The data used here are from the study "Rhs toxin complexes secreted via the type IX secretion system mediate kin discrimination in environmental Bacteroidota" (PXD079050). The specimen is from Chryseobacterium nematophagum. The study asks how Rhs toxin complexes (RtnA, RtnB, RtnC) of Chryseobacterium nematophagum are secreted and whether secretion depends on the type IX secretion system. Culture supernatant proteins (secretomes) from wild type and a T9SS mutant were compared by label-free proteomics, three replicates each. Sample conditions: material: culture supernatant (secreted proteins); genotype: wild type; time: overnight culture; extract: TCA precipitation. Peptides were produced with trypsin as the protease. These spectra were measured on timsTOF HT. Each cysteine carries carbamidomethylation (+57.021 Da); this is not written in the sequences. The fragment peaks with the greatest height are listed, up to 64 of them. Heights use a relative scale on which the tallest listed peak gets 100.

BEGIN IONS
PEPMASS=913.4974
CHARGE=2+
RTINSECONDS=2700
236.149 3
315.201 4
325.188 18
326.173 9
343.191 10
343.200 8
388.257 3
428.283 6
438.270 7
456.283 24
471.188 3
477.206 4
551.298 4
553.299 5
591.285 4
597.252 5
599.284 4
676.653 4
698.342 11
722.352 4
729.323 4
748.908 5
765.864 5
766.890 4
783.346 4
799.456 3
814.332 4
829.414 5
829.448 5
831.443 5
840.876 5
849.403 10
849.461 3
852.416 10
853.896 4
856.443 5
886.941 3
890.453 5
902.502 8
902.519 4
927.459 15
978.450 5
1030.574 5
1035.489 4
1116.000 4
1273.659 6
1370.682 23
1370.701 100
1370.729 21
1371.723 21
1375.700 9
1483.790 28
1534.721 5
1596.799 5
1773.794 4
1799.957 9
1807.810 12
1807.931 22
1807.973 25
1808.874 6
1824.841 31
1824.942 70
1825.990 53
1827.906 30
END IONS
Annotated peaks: y3 +QLK at 388.257; y7 at 902.502; y8 +Q at 1030.574; y10 +NE at 1273.659; y11 +P at 1370.701; y12 +I at 1483.790; y14(2+) +TI at 849.461; b3 +QTI at 343.200; b4 +I at 456.283; b3-18 at 325.188; b3-17 at 326.173; b4-18 at 438.270; a3 at 315.201; prec at 1825.990; int. PNEQWQ at 783.346
Best hit: QTIIPNEQWQTVQLK
Chance of being right: 99%
Formula: C82H132N22O25
Precursor error: +3.7 ppm
Cleavages seen: 7 of 14
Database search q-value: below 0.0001
Residues the ladder does not order: T2-I3, N6-E7, W9-V12, Q13-K15